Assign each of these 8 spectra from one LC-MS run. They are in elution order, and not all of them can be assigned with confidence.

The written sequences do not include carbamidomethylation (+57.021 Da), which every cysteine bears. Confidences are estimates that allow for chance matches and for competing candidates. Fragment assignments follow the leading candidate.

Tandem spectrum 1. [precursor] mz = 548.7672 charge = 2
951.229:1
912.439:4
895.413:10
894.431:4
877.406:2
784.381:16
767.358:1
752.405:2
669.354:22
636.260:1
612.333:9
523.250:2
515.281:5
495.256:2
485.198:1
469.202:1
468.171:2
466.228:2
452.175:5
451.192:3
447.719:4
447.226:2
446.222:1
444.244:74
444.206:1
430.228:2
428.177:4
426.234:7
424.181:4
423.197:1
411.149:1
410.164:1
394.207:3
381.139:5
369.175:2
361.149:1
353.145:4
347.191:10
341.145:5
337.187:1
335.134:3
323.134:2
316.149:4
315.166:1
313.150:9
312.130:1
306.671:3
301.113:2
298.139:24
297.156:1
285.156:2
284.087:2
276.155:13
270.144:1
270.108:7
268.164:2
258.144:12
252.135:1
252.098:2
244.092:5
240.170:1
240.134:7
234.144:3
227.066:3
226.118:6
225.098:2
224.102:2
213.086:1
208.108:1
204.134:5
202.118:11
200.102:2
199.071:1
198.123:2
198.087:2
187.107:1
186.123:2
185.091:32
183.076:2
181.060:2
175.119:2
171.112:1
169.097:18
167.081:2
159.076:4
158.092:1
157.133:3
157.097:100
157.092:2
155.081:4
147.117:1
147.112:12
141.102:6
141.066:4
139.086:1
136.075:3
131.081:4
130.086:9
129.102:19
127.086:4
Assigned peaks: GP-CO internal at 127.09, y1-H2O+ at 129.10, y1-NH3+ at 130.09, PA-CO internal at 141.10, y1+ at 147.11, GP internal at 155.08, a2+ at 157.10, b2-H2O+ at 167.08, PA internal at 169.10, b2+ at 185.09, AQ internal at 200.10, GPA internal at 226.12, APA internal at 240.13, QD internal at 244.09, y5++ at 258.14, DGP internal at 270.11, y2+ at 276.16, a3+ at 285.16, PAE internal at 298.14, QDG internal at 301.11, y6++ at 306.67, b3+ at 313.15, PAPA internal at 337.19, DGPA internal at 341.15, y3+ at 347.19, APAE internal at 369.18, b4-H2O+ at 410.16, b4-NH3+ at 411.15, y4-H2O+ at 426.23, b4+ at 428.18, y4+ at 444.24, y9-H2O++ at 447.72, PAPAE internal at 466.23, b5-NH3+ at 468.17, b5+ at 485.20, y5+ at 515.28, y6+ at 612.33, b7-NH3+ at 636.26, y7+ at 669.35, y8-NH3+ at 767.36, y8+ at 784.38, y9-H2O+ at 894.43, y9-NH3+ at 895.41, y9+ at 912.44
Proposed peptides: {"[Delta:H(2)C(2)]-SAQDGPAPAEK": "more likely than not"}

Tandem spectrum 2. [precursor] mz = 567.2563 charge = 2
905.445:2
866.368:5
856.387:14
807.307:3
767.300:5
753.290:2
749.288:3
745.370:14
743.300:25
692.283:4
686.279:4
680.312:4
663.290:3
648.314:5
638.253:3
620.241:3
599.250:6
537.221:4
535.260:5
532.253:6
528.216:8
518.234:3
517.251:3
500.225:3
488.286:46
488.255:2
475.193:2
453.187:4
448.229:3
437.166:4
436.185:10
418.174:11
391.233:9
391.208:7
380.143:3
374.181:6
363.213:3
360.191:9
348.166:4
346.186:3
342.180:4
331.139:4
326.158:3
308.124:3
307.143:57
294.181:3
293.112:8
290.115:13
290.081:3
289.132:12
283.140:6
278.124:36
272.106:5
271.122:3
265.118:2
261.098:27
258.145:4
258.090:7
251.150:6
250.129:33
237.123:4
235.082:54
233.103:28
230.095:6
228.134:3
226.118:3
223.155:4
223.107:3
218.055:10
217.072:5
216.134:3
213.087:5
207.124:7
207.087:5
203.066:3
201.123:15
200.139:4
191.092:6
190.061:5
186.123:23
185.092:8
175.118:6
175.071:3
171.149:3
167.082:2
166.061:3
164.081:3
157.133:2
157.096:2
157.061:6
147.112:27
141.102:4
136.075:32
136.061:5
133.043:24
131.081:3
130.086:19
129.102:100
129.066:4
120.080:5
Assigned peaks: y1-H2O+ at 129.10, y1-NH3+ at 130.09, C(cam) immonium at 133.04, Y immonium at 136.08, y1+ at 147.11, a2+ at 250.13, LGS internal at 258.15, b2-NH3+ at 261.10, b2+ at 278.12, y2-H2O+ at 289.13, y2-NH3+ at 290.12, y2+ at 307.14, GSY internal at 308.12, a3+ at 363.21, b3-NH3+ at 374.18, SYE internal at 380.14, b3+ at 391.21, y3-H2O+ at 418.17, y3+ at 436.19, GSYE internal at 437.17, b4+ at 448.23, b5-H2O+ at 517.25, b5-NH3+ at 518.23, b5+ at 535.26, y4+ at 599.25, b6-H2O+ at 680.31, y5+ at 686.28, y6+ at 743.30, y7+ at 856.39
Proposed peptides: {"[Delta:H(2)C(2)]-NHLGSYECK": "highly likely"}
Explained intensity: 52%
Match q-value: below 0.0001

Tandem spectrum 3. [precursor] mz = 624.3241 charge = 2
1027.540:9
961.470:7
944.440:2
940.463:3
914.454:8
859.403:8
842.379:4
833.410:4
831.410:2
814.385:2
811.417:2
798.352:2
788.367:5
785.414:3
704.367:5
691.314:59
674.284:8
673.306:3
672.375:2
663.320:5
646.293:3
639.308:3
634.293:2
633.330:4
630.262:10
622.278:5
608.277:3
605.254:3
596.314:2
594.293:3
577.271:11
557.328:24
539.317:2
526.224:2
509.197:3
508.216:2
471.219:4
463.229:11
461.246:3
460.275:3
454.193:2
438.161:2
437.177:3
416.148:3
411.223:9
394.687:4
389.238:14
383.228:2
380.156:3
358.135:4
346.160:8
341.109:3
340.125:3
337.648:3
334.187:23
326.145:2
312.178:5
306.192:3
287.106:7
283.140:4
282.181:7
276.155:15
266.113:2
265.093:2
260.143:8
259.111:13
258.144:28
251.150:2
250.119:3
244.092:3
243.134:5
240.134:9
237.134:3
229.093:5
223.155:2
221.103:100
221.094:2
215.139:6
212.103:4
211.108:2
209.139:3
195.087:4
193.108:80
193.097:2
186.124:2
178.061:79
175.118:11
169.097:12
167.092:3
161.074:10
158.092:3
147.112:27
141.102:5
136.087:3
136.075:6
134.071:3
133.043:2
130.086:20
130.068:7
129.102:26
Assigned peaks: y1-H2O+ at 129.10, y1-NH3+ at 130.09, PA-CO internal at 141.10, y1+ at 147.11, PA internal at 169.10, a2+ at 193.11, NP internal at 212.10, LE-CO internal at 215.14, b2+ at 221.10, HL-CO internal at 223.16, NN internal at 229.09, LE internal at 243.13, EN internal at 244.09, HL internal at 251.15, y2-H2O+ at 258.14, y2+ at 276.16, PAL internal at 282.18, NPA internal at 283.14, a3+ at 306.19, NNP internal at 326.15, b3+ at 334.19, b6-NH3++ at 337.65, ENN-H2O internal at 340.13, b6++ at 346.16, ENN internal at 358.14, y3+ at 389.24, b7++ at 394.69, PALE internal at 411.22, y4+ at 460.28, b4+ at 463.23, LENN internal at 471.22, y5-H2O+ at 539.32, y5+ at 557.33, b5+ at 577.27, a6+ at 663.32, b6-H2O+ at 673.31, b6-NH3+ at 674.28, b6+ at 691.31, y7+ at 785.41, b7+ at 788.37, a8+ at 831.41, b8-NH3+ at 842.38, b8+ at 859.40, y8+ at 914.45, y9+ at 1027.54
Proposed peptides: {"[Delta:H(2)C(2)]-GHLENNPALEK": "highly likely"}
Explained intensity: 67%
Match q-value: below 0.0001

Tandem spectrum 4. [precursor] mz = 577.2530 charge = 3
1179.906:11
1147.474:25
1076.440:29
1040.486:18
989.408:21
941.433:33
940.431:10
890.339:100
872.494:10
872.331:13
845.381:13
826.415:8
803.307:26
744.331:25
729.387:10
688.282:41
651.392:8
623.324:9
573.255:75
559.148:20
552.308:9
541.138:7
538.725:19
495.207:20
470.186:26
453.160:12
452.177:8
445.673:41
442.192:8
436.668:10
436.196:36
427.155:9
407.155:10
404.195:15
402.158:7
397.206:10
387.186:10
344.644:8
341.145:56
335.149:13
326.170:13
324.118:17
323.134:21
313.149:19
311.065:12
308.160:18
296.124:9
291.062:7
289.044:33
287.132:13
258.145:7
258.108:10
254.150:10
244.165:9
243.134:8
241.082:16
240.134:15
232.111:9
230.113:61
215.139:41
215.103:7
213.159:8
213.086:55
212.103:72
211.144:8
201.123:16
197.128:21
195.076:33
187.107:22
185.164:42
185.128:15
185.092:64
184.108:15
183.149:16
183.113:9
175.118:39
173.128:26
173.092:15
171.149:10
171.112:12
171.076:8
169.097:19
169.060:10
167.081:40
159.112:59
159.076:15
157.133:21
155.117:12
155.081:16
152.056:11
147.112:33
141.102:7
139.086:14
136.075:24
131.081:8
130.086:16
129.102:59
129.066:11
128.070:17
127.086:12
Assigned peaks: a1+ at 128.07, AS-CO internal at 131.08, IA-CO internal at 157.13, AS internal at 159.08, SV-CO internal at 159.11, SV-H2O internal at 169.10, y1+ at 175.12, a2+ at 185.09, IA internal at 185.13, SV internal at 187.11, b2-H2O+ at 195.08, b2+ at 213.09, EI-CO internal at 215.14, QE-CO internal at 230.11, ASV-H2O internal at 240.13, EI internal at 243.13, QE internal at 258.11, ASV internal at 258.15, y4++ at 287.13, a3+ at 313.15, b3-H2O+ at 323.13, b3-NH3+ at 324.12, y2+ at 335.15, b3+ at 341.15, y5++ at 344.64, y6++ at 402.16, y3+ at 436.20, y7-H2O++ at 436.67, a4+ at 442.19, y7++ at 445.67, b4-H2O+ at 452.18, b4-NH3+ at 453.16, b4+ at 470.19, y8++ at 495.21, y9++ at 538.73, y4+ at 573.26, y5+ at 688.28, y6+ at 803.31, y7-H2O+ at 872.33, y7+ at 890.34, y8+ at 989.41, y9+ at 1076.44, y10+ at 1147.47
Proposed peptides: {"[Delta:H(2)C(2)]-EGQEIASVSDDHTCR": "highly likely"}
Explained intensity: 56%
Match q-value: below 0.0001

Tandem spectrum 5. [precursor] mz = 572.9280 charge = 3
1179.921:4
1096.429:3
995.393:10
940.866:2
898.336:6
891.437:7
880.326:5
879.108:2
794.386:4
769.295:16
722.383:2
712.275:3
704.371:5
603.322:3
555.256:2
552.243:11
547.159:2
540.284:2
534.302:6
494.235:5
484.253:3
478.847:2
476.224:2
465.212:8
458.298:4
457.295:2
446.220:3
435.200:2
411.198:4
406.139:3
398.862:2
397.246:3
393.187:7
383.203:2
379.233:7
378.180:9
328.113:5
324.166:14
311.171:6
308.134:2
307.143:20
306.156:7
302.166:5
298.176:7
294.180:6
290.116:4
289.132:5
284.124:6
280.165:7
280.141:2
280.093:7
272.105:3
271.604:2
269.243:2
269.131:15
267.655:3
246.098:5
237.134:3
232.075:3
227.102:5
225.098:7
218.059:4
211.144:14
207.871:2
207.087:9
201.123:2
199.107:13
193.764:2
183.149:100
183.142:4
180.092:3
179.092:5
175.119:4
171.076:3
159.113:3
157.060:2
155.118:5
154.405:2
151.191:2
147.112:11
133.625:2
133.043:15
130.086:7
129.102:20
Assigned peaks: y1-H2O+ at 129.10, y1-NH3+ at 130.09, C(cam) immonium at 133.04, y1+ at 147.11, a2+ at 183.15, TP internal at 199.11, IS internal at 201.12, HS-H2O internal at 207.09, b2+ at 211.14, GC internal at 218.06, HS internal at 225.10, PE internal at 227.10, AC internal at 232.08, VH internal at 237.13, b5++ at 267.66, b3-H2O+ at 280.17, PEG internal at 284.12, y2-H2O+ at 289.13, y2-NH3+ at 290.12, b3+ at 298.18, b6-H2O++ at 302.17, SVH-H2O internal at 306.16, y2+ at 307.14, b6++ at 311.17, SVH internal at 324.17, y3+ at 378.18, b4-H2O+ at 379.23, b4+ at 397.25, CSSA internal at 406.14, SVHS internal at 411.20, y4+ at 465.21, b5+ at 534.30, y5+ at 552.24, b6-H2O+ at 603.32, b7-H2O+ at 704.37, y6+ at 712.28, b7+ at 722.38, y7+ at 769.30, y8-H2O+ at 880.33, y8+ at 898.34, y9+ at 995.39, y10+ at 1096.43
Proposed peptides: {"[Delta:H(2)C(2)]-AISVHSTPEGCSSACK": "highly likely"}
Explained intensity: 73%
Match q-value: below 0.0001

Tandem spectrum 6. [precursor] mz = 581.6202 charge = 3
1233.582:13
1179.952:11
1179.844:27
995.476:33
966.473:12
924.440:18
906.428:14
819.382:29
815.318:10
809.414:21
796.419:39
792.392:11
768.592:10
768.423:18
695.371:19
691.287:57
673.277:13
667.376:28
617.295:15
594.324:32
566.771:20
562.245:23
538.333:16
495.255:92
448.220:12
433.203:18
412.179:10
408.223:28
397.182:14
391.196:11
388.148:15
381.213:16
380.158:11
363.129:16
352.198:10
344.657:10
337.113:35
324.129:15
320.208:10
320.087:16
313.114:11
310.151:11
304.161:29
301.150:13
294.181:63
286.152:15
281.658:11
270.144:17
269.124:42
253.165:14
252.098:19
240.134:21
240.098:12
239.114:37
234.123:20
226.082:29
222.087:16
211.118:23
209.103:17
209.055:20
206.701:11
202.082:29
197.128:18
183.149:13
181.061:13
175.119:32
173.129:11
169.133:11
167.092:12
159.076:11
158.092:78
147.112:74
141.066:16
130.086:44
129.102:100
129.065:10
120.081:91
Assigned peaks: y1-NH3+ at 158.09, y1+ at 175.12, y2-H2O+ at 286.15, y2+ at 304.16, y3+ at 433.20, b4+ at 538.33, y4+ at 562.25, b5+ at 667.38, y5-H2O+ at 673.28, y5+ at 691.29, a6+ at 768.42, b6+ at 796.42, y6+ at 819.38
Proposed peptides: {"[Delta:H(2)C(2)]-LRLEEEQKEEEER": "about even"}

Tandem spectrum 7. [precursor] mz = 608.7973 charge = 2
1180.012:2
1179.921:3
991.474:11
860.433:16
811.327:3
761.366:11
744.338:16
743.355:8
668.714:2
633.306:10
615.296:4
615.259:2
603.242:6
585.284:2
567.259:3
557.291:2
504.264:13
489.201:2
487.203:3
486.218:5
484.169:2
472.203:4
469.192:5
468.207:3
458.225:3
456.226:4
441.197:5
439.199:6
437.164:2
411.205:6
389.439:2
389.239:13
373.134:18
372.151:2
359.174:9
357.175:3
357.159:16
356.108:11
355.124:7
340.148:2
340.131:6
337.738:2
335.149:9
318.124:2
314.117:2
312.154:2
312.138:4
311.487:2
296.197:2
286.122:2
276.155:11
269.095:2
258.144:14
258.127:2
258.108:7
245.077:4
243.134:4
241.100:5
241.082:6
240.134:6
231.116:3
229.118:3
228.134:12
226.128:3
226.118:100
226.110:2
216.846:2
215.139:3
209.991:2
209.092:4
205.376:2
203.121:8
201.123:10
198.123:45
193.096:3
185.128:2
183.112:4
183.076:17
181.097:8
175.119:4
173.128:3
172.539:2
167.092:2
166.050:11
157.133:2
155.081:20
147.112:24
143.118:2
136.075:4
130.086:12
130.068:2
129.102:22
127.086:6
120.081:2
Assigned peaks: y1-H2O+ at 129.10, y1-NH3+ at 130.09, y1+ at 147.11, a2+ at 198.12, DL-CO internal at 201.12, MV-CO internal at 203.12, b2-NH3+ at 209.09, LE-CO internal at 215.14, b2+ at 226.12, VQ internal at 228.13, DL internal at 229.12, MV internal at 231.12, LE internal at 243.13, ED internal at 245.08, QE internal at 258.11, y2-H2O+ at 258.14, y2+ at 276.16, b3-NH3+ at 340.13, QED-H2O internal at 355.12, b3+ at 357.16, VQE internal at 357.18, QMV internal at 359.17, QED internal at 373.13, y3+ at 389.24, b4-NH3+ at 439.20, b4+ at 456.23, VQED internal at 472.20, QEDL internal at 486.22, EDLE internal at 487.20, y4+ at 504.26, b5-NH3+ at 567.26, y5-H2O+ at 615.30, y5+ at 633.31, y6-H2O+ at 743.36, y6-NH3+ at 744.34, y6+ at 761.37, b7-NH3+ at 811.33, y7+ at 860.43, y8+ at 991.47
Proposed peptides: {"[Delta:H(2)C(2)]-AQMVQEDLEK": "more likely than not"}

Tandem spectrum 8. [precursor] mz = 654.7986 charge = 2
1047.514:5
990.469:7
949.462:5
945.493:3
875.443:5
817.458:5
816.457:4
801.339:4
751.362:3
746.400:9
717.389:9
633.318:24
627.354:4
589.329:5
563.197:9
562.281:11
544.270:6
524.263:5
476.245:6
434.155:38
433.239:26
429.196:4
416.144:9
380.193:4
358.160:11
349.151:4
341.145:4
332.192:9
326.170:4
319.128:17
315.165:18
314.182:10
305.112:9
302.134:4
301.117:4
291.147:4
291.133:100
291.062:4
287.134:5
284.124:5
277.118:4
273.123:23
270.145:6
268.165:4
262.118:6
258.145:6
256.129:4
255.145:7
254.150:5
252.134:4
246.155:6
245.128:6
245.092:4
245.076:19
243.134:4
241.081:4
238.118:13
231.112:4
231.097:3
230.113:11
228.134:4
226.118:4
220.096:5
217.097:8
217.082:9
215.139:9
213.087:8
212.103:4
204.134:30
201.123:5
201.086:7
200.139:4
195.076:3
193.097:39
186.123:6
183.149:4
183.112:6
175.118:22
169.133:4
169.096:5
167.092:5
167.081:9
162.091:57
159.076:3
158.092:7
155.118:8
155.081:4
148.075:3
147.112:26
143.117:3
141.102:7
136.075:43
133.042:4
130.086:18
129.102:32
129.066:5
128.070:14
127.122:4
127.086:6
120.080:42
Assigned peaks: a1+ at 128.07, y1-H2O+ at 129.10, y1-NH3+ at 130.09, Y immonium at 136.08, y1+ at 147.11, y2-H2O+ at 186.12, AE internal at 201.09, y2+ at 204.13, TQ-H2O internal at 212.10, ET-H2O internal at 213.09, EL-CO internal at 215.14, DE-CO internal at 217.08, TQ internal at 230.11, ET internal at 231.10, EL internal at 243.13, DE internal at 245.08, AET-H2O internal at 284.12, TQG internal at 287.13, a2+ at 291.13, b2-H2O+ at 301.12, AET internal at 302.13, y3-H2O+ at 314.18, y3-NH3+ at 315.17, b2+ at 319.13, y3+ at 332.19, DEL internal at 358.16, b3-H2O+ at 416.14, DELA internal at 429.20, y4+ at 433.24, b3+ at 434.16, y5-H2O+ at 544.27, y5+ at 562.28, b4+ at 563.20, y6+ at 633.32, y7+ at 746.40, y8+ at 875.44, y9+ at 990.47
Proposed peptides: {"[Delta:H(2)C(2)]-EYDELAETQGK": "highly likely"}
Explained intensity: 54%
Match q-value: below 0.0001

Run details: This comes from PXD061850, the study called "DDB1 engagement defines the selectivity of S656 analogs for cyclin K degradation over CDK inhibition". The sample was prepared from Homo sapiens. OCI-AML5 cells treated with DMSO or 8 µM S656 for 5 h, lysed in Triton X-100 buffer, trypsin digested; Q Exactive HF with FAIMS stepping six compensation voltages, m/z 540-661 window; PEAKS X Pro and DEP analysis. Experimental condition: strain: OCI-AML5; material: cells. The sample was digested using trypsin. Acquired on Q Exactive HF with HCD.